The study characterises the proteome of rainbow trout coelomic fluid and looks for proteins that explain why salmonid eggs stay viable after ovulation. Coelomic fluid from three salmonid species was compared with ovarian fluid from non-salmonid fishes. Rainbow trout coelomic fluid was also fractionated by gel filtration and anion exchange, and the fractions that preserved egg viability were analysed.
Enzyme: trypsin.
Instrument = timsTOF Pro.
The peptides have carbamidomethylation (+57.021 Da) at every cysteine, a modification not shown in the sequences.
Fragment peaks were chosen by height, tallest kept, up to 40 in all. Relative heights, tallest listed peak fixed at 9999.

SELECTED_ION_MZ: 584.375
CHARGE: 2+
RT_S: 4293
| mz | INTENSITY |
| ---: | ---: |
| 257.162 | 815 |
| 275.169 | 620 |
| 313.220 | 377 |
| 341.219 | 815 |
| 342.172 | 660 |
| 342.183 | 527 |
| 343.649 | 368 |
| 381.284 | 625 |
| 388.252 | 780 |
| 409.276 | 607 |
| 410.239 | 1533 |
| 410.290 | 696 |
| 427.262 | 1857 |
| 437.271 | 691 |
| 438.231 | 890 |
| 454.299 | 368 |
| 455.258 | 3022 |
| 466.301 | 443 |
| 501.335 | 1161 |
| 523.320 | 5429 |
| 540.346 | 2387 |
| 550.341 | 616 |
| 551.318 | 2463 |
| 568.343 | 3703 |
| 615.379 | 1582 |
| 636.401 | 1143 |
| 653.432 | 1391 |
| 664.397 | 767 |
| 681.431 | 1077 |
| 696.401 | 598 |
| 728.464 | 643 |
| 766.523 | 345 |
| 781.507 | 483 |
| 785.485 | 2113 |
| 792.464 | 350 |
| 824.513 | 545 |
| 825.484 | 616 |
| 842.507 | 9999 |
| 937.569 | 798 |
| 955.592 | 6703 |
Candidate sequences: {"VILGGLNLIQK": 0.50, "VLLGGLNLIQK": 0.50}
Observed mass: 1166.735 Da
Identified fragments for the leading candidate: 257.162 = y2-18, 275.169 = y2, 341.219 = int. LNL, 388.252 = y3, 454.299 = int. LNLI, 501.335 = y4, 615.379 = y5, 728.464 = y6, 785.485 = y7, 825.484 = y8-17, 842.507 = y8, 955.592 = y9